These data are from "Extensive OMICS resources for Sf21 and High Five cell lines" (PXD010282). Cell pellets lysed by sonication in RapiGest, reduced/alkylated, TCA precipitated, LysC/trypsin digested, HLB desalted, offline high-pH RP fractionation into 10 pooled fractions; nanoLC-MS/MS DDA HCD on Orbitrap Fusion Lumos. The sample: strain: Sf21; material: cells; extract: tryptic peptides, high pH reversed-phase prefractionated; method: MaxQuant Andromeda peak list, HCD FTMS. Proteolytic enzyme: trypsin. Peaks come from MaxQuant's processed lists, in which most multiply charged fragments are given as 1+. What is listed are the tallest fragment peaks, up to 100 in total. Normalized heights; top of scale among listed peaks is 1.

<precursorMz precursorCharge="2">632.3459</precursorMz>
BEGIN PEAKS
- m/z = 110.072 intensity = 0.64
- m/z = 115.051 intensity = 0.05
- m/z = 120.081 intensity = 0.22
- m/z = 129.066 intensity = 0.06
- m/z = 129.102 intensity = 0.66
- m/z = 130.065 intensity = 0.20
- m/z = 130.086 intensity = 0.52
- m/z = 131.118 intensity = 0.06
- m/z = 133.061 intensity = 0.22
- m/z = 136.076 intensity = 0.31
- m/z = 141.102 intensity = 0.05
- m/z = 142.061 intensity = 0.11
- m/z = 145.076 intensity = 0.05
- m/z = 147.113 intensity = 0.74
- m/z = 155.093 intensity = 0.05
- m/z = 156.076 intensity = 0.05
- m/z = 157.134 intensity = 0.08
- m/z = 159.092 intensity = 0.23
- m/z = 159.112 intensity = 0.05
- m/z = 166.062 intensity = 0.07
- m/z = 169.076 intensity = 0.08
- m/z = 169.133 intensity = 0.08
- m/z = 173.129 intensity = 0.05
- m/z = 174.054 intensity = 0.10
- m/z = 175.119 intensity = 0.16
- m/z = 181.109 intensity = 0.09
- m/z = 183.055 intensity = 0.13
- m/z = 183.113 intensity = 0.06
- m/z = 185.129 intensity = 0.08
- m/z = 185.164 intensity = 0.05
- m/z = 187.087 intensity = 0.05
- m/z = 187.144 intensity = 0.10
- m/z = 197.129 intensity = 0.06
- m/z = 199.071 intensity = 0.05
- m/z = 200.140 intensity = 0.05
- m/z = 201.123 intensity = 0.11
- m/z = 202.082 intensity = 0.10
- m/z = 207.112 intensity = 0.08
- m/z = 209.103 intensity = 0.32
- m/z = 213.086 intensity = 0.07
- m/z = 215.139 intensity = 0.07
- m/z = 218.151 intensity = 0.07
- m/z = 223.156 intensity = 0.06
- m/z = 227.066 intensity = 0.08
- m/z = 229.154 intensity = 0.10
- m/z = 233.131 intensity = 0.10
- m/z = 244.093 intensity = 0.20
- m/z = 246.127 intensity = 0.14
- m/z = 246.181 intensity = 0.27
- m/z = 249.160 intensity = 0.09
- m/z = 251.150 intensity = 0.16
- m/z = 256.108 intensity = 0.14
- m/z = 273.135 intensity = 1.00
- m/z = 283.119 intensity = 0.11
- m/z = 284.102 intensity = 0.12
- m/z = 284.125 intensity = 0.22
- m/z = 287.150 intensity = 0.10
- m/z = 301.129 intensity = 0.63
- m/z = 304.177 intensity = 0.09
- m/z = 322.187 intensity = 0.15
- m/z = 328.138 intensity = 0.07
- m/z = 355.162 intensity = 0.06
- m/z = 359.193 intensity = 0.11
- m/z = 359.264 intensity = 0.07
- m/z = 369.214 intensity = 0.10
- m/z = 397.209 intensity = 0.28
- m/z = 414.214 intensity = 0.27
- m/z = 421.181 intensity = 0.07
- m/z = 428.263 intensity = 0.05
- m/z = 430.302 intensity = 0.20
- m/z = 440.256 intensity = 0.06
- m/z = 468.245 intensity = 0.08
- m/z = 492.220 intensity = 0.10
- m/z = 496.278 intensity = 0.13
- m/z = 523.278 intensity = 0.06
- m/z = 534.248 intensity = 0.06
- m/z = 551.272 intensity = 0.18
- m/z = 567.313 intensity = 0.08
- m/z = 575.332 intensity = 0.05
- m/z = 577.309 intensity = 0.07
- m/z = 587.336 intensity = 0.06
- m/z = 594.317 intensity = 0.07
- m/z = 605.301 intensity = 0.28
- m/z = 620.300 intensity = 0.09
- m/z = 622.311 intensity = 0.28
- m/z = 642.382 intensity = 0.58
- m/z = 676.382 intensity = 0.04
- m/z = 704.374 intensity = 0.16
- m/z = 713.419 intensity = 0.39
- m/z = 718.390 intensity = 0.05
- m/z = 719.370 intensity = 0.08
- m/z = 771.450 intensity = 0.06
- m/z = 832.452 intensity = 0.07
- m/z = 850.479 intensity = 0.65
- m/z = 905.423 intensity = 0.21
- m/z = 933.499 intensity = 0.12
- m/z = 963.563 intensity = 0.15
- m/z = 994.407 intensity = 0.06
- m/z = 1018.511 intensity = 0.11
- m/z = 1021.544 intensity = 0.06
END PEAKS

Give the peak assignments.
110.072 imm(H), 129.102 y1-H2O, 130.086 y1-NH3, 147.113 y1, 157.134 internal AL-CO, 159.092 imm(W), 181.109 internal HA-CO, 185.129 internal AL, 209.103 internal HA, 213.086 internal PD, 223.156 internal IH-CO, 229.154 y2-NH3, 246.181 y2, 251.150 internal IH, 273.135 a2, 283.119 b2-H2O, 284.102 b2-NH3, 284.125 internal APD, 301.129 b2, 322.187 internal IHA, 355.162 internal APDA, 359.264 y3, 397.209 internal PDAL, 414.214 b3, 421.181 internal HAPD, 430.302 y4, 496.278 internal PDALV, 523.278 a4, 534.248 b4-NH3, 551.272 b4, 594.317 a5, 622.311 b5, 642.382 y6, 713.419 y7, 850.479 y8, 905.423 b8, 963.563 y9, 1018.511 b9

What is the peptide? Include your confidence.
NWIHAPDALVK
P(correct): 0.99
Also possible: none in contention

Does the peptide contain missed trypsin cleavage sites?
There are none.

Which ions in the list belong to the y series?
y1, y2, y3, y4, y6, y7, y8 and y9.

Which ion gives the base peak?
Ion: a2. m/z: 273.135. Corresponds to the first 2 residues (NW), charge 1+, minus CO.

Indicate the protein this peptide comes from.
SFRICE_015572 (SFRICE_015572, A0A2H1W0A5, Spodoptera frugiperda), residues 150 to 160; number of other genes with the same peptide: 1.